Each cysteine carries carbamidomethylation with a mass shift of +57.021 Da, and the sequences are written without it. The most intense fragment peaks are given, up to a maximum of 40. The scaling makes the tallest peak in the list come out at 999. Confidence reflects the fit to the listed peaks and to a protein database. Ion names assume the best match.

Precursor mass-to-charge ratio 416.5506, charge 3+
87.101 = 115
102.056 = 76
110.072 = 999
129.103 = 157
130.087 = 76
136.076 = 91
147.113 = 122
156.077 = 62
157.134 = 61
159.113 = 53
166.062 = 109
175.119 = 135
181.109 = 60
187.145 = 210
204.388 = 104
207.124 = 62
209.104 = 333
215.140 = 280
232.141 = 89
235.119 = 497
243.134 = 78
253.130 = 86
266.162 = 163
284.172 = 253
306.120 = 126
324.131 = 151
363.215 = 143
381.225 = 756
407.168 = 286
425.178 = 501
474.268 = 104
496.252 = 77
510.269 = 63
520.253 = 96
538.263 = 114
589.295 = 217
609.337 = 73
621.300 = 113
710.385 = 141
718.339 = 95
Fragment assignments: 147.113 (y1 +K) | 284.172 (y2 +H) | 381.225 (y3 +P) | 496.252 (y4 +D) | 609.337 (y5 +L) | 710.385 (y6 +T) | 209.104 (b2 +HA) | 324.131 (b3 +D) | 425.178 (b4 +T) | 538.263 (b5 +I) | 129.103 (y1-18) | 130.087 (y1-17) | 266.162 (y2-18) | 363.215 (y3-18) | 306.120 (b3-18) | 407.168 (b4-18) | 520.253 (b5-18) | 621.300 (b6-18) | 181.109 (a2) | 510.269 (a5) | 187.145 (internal TI-28) | 207.124 (internal PH-28) | 215.140 (internal TI) | 235.119 (internal PH) | 110.072 (immonium H)
Suggested sequence: HADTITLDPHK
Estimated confidence: high, 99%
Theoretical neutral mass: 1246.6306 Da
Precursor mass error: -0.5 ppm
Intensity explained: 80%
Bonds covered: 9 of 10
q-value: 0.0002

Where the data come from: Digestion of the proteins employed trypsin. Acquisition instrument: Q Exactive.